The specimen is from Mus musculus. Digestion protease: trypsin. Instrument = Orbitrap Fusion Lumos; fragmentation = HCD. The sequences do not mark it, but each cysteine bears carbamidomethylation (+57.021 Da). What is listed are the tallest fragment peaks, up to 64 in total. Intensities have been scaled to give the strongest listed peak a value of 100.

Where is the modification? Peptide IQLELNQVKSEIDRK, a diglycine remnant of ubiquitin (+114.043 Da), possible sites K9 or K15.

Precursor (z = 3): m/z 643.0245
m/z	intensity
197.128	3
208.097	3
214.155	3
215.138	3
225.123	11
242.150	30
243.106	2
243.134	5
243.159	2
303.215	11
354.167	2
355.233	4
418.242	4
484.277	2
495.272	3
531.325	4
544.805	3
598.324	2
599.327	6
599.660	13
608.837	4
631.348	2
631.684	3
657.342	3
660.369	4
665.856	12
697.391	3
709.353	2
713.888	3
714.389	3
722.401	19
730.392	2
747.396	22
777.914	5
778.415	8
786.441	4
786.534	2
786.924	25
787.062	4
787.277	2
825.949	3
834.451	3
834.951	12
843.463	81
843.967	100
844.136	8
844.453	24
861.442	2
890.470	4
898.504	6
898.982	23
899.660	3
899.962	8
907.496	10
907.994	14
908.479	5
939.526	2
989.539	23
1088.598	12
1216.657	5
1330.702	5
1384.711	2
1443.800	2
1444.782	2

Placement on K9 fits y2 at 303.215, y4 at 531.325 and y5 at 660.369; placement on K15 does not. The modified residue is K9: IQLELNQVK(gg)SEIDRK.

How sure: 99%
Annotation: {"a2": 214.155, "LE-28 internal": 215.138, "b2-17": 225.123, "b2": 242.150, "LE internal": 243.134, "y2": 303.215, "b3": 355.233, "y3": 418.242, "b4": 484.277, "y7^2": 495.272, "y4": 531.325, "y8^2": 544.805, "y9^2": 608.837, "y10-17^2": 657.342, "y5": 660.369, "y10^2": 665.856, "y11-17^2": 713.888, "y11-17^2 iso1": 714.389, "y11^2": 722.401, "y6": 747.396, "y12-18^2": 777.914, "y12-17^2": 778.415, "y12^2": 786.924, "y13-18^2": 834.451, "y13-17^2": 834.951, "y13^2": 843.463, "y13^2 iso1": 843.967, "y14-17^2": 898.982, "y14^2": 907.496, "y14^2 iso1": 907.994, "y7": 989.539, "y8": 1088.598, "y9": 1216.657, "y10": 1330.702, "y11": 1443.800}